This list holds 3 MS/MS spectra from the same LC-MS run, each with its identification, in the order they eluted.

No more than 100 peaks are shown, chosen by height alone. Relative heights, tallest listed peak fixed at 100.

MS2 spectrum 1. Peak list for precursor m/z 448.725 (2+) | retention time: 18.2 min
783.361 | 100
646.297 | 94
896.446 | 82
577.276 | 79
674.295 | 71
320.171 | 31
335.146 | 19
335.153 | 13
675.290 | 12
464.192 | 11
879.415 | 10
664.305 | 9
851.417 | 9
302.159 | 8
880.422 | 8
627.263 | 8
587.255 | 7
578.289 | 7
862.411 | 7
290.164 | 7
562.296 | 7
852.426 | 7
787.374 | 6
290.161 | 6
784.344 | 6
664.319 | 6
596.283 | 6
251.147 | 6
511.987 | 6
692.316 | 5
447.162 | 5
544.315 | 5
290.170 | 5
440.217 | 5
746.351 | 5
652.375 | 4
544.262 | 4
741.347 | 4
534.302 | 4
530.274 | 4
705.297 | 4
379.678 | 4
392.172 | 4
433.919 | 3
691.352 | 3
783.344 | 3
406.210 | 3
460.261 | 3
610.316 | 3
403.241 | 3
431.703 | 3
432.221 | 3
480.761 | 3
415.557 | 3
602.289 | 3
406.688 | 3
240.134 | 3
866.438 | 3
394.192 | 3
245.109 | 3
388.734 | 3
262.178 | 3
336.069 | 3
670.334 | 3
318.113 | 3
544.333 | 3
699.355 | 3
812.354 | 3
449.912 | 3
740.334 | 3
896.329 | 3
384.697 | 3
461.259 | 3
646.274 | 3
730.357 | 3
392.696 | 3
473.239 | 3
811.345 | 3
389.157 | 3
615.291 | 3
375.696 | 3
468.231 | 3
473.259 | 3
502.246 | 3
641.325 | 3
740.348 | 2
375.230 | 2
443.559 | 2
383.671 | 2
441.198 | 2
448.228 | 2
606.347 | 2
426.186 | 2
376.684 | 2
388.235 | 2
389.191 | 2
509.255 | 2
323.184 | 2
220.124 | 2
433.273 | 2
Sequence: LHS[-18.0106]IEC[+57.0215]R
Confidence: 90%
Not ruled out: none
Mods: dehydration on S3 and carbamidomethylation on C6 | Elemental formula: C37H61N13O11S | Bonds covered: 5 of 6 | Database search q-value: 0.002 | Stretches of unproven order: C6-R7
Labelled peaks:
* 251.15 = b2
* 302.16 = b3-H2O
* 320.17 = b3
* 335.15 = y2
* 383.67 = y6-NH3++
* 440.22 = precursor-NH3++
* 464.19 = y3
* 534.30 = a5
* 562.30 = b5
* 577.28 = y4
* 646.30 = y5
* 783.36 = y6
* 896.45 = precursor

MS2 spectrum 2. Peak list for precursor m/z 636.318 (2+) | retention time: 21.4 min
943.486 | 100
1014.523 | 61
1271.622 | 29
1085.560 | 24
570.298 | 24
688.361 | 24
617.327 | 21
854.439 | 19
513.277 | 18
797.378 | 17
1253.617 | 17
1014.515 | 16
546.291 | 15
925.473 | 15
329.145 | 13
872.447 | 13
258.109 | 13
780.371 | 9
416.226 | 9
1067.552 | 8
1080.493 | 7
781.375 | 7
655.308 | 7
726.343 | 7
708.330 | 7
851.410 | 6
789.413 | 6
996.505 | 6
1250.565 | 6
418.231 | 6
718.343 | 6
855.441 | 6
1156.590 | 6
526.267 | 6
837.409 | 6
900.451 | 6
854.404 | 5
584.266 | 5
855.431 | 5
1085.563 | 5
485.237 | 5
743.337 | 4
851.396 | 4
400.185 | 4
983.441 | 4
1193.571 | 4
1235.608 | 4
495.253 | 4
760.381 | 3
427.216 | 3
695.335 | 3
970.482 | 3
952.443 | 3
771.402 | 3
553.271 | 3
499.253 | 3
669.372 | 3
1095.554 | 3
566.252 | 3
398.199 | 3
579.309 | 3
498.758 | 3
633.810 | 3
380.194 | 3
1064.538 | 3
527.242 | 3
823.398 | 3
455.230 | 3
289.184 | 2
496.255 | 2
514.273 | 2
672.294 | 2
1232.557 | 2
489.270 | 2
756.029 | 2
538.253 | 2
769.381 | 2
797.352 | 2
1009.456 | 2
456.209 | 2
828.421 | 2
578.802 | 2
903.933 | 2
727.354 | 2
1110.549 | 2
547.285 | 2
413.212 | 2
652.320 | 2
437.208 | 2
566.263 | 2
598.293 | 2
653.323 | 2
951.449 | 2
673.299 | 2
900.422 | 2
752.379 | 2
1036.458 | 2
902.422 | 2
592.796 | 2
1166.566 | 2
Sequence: DAAAAT[-18.0106]TAAGAEAAK
Confidence: 90%
Not ruled out: none
Mods: dehydration on T6 | Elemental formula: C52H86N16O21 | Bonds covered: 12 of 14 | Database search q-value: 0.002 | Stretches of unproven order: A13-K15
Labelled peaks:
* 258.11 = b3
* 289.18 = y3
* 329.15 = b4
* 400.19 = b5
* 418.23 = y4
* 489.27 = y5
* 498.76 = y12-H2O++
* 499.25 = y12-NH3++
* 546.29 = y6
* 566.25 = b7-H2O
* 570.30 = y14-NH3++
* 578.80 = y14++
* 579.31 = y14++ isotope
* 584.27 = b7
* 617.33 = y7
* 655.31 = b8
* 688.36 = y8
* 708.33 = b9-H2O
* 726.34 = b9
* 771.40 = y9-H2O
* 789.41 = y9
* 854.40 = b11
* 854.44 = y10-H2O
* 855.43 = y10-NH3
* 855.44 = y10-H2O isotope
* 872.45 = y10
* 925.47 = y11-H2O
* 943.49 = y11
* 983.44 = b12
* 996.51 = y12-H2O
* 1014.52 = y12
* 1036.46 = b13-H2O
* 1067.55 = y13-H2O
* 1085.56 = y13
* 1156.59 = y14
* 1271.62 = precursor

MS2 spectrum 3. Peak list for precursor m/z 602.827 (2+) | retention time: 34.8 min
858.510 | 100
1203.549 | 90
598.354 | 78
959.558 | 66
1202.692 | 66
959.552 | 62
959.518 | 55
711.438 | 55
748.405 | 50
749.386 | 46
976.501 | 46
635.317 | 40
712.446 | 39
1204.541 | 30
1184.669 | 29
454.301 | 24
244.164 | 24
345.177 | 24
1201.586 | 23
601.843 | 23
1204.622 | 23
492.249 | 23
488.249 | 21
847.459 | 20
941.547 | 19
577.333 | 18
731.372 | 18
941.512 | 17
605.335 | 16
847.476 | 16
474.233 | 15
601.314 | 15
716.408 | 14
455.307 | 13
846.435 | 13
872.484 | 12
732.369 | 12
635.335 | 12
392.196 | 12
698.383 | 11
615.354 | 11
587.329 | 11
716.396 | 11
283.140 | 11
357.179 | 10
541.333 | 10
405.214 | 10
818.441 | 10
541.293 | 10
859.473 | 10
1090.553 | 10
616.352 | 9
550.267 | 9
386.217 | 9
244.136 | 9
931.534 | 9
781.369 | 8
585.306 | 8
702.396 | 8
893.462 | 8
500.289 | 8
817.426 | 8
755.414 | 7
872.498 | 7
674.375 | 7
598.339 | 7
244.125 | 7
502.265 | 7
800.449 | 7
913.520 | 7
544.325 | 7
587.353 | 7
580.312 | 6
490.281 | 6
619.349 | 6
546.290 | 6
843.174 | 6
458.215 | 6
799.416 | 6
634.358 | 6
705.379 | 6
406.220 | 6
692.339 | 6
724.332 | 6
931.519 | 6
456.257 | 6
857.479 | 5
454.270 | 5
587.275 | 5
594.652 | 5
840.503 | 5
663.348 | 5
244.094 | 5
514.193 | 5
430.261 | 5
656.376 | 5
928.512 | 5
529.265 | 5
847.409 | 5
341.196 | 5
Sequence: INEVLGSVNMK isolated at M+1
Confidence: 90%
Not ruled out: none
Mods: none | Elemental formula: C51H90N14O17S | Bonds covered: 6 of 10 | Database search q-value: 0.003 | Stretches of unproven order: G6-V8, N9-K11
Labelled peaks:
* 357.18 = b3
* 392.20 = y3
* 474.23 = y4-NH3
* 635.32 = y6
* 731.37 = y7-NH3
* 748.41 = y7
* 847.48 = y8
* 976.50 = y9
* 1090.55 = y10

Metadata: Origin (species): Chryseobacterium nematophagum. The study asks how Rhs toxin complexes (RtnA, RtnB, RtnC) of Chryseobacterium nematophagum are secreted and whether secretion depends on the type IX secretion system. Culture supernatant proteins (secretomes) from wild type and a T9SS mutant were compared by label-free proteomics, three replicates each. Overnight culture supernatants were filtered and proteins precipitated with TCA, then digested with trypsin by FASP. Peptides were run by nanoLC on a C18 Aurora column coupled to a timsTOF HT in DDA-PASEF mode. Recorded for this sample: material: culture supernatant (secreted proteins); time: overnight culture; extract: TCA precipitation. The enzyme used for digestion was trypsin. Spectra from timsTOF HT.